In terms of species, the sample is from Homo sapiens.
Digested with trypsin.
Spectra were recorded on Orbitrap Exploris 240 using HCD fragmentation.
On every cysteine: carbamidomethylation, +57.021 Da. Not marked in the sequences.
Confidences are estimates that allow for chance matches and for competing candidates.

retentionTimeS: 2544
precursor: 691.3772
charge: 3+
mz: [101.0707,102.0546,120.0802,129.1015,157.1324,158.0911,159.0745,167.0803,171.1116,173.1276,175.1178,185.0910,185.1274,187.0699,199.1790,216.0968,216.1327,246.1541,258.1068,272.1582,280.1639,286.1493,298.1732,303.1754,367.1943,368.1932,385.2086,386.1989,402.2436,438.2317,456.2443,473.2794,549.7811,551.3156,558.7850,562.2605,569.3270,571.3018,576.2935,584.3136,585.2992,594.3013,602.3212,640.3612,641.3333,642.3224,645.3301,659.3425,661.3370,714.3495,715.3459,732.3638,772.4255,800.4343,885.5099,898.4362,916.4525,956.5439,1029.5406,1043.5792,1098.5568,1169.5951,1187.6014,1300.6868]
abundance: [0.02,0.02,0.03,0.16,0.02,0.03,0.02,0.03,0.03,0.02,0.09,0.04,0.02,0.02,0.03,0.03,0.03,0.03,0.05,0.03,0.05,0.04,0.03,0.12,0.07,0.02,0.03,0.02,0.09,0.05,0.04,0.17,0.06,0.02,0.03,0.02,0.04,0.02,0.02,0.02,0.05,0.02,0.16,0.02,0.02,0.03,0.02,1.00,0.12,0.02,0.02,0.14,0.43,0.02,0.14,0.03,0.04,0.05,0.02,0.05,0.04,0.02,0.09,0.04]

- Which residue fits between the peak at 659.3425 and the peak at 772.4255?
  The spacing of 113.0830 matches leucine or isoleucine (L/I), whose residue mass is 113.0841.

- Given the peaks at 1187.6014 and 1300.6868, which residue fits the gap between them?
  A residue mass of 113.0841, that of leucine or isoleucine (L/I), matches the observed gap of 113.0854.

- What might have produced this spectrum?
  #1 SKMSQVAPSLSALIGEAVGAR	98%

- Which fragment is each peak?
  [(101.0707, "imm(Q)"), (102.0546, "imm(E)"), (157.1324, "internal AL-CO"), (158.0911, "y1-NH3+"), (159.0745, "internal SA"), (167.0803, "internal PS-H2O"), (171.1116, "internal VA"), (175.1178, "y1+"), (185.0910, "internal PS"), (185.1274, "internal AL"), (187.0699, "internal GE"), (216.0968, "internal SQ"), (216.1327, "b2+"), (246.1541, "y2+"), (258.1068, "internal GEA"), (272.1582, "internal LSA"), (280.1639, "internal PSL-H2O"), (286.1493, "y3-NH3+"), (298.1732, "internal PSL"), (303.1754, "y3+"), (385.2086, "internal PSLS"), (386.1989, "internal SQVA"), (402.2436, "y4+"), (456.2443, "internal PSLSA"), (473.2794, "y5+"), (549.7811, "b11-H2O++"), (558.7850, "b11++"), (562.2605, "b5+"), (569.3270, "internal PSLSAL"), (584.3136, "y6-H2O+"), (585.2992, "y6-NH3+"), (594.3013, "b12++"), (602.3212, "y6+"), (641.3333, "y7-H2O+"), (642.3224, "y7-NH3+"), (659.3425, "y7+"), (714.3495, "b7-H2O+"), (715.3459, "b7-NH3+"), (732.3638, "b7+"), (772.4255, "y8+"), (885.5099, "y9+"), (898.4362, "b9-H2O+"), (916.4525, "b9+"), (956.5439, "y10+"), (1029.5406, "b10+"), (1043.5792, "y11+"), (1098.5568, "b11-H2O+"), (1169.5951, "b12-H2O+"), (1187.6014, "b12+"), (1300.6868, "b13+")]